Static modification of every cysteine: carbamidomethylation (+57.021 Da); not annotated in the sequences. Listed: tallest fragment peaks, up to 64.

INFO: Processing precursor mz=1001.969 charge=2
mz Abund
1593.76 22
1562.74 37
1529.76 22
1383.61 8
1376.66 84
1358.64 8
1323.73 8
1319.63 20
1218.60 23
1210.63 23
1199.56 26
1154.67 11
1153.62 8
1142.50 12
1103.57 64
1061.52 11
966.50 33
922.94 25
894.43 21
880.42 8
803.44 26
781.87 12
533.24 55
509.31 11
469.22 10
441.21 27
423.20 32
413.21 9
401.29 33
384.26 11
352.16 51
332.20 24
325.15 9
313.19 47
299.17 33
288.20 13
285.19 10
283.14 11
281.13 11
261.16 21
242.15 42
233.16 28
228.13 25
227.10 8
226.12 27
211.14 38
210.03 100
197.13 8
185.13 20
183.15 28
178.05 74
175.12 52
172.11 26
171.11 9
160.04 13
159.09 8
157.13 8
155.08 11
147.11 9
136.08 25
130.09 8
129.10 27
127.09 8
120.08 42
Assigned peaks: 136.08 Imm-Y | 159.09 Imm-W | 175.12 y1 | 226.12 internal-PGA | 283.14 internal-GPGA | 288.20 y2 | 352.16 b5-H2O | 384.26 y3-NH3 | 401.29 y3 | 413.21 a6 | 423.20 b6-H2O | 441.21 b6 | 469.22 internal-PGAWG | 781.87 y12++ | 803.44 y6 | 894.43 y15++ | 922.94 y16++ | 966.50 y7 | 1103.57 y8 | 1218.60 y9 | 1319.63 y10 | 1358.64 y11-H2O | 1376.66 y11 | 1562.74 y12
Candidate: ASGPGAWGTDHYCLELLR
P(correct): 90%
Share of listed intensity explained: 42%; Backbone bonds with an ion: 12 of 17; From protein: NADH dehydrogenase (ubiquinone) complex I, assembly factor 6 (NDUFAF6, Q330K2); Location: 49-66; Protein's organism: Homo sapiens; Neutral mass: 2001.923 Da; Stretches of unproven order: A1-S2, P4-A6, C13-E15

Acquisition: The sample derives from Homo sapiens. Recorded for this sample: material: colon tissue; method: LC-MS/MS, Q Exactive HF. Fragmentation: HCD.